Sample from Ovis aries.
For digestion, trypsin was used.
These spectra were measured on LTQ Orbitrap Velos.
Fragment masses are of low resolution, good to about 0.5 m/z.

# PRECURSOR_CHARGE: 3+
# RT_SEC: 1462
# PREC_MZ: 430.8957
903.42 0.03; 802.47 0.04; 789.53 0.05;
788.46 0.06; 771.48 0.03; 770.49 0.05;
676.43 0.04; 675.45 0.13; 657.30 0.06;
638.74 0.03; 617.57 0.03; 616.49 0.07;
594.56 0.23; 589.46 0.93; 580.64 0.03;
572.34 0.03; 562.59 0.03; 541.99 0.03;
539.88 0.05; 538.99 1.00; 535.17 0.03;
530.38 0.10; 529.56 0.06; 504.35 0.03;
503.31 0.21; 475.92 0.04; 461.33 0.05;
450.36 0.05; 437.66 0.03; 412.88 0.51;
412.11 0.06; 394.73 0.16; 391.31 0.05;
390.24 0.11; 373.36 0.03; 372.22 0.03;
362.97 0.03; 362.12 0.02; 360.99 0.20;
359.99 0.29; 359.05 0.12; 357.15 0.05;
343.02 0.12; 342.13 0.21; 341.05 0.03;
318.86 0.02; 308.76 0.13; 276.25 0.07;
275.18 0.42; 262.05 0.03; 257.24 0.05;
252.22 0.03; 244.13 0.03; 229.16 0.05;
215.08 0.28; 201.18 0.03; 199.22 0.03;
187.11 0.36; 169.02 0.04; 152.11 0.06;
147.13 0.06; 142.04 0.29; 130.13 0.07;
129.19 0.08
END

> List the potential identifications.
ITC[+57.0215]QGDLLDKK 99%

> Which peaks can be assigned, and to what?
y9^2 = 538.99 | y10^2 = 589.46 | y2 = 275.18 | a2 = 187.11 | b2 = 215.08 | y4 or b4 = 503.31 | y7^2 or b7^2 = 394.73 | b6 = 675.45 | y5^2 = 308.76 | y3 = 390.24 | y1-18 = 129.19 | y5 = 616.49 | y1 = 147.13 | y2-18 = 257.24 | b6 iso1 = 676.43 | y5 iso1 = 617.57 | y3-18 = 372.22

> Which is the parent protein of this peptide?
Ig-like domain-containing protein (JEQ12_007521, A0A836CU14), residues 39 to 49 (other genes whose proteins hold it: 1).

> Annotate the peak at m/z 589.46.
What appears at m/z 589.46 is y10^2, namely the last 10 residues (TCQGDLLDKK), charge 2+.

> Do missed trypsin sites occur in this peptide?
1, after K10.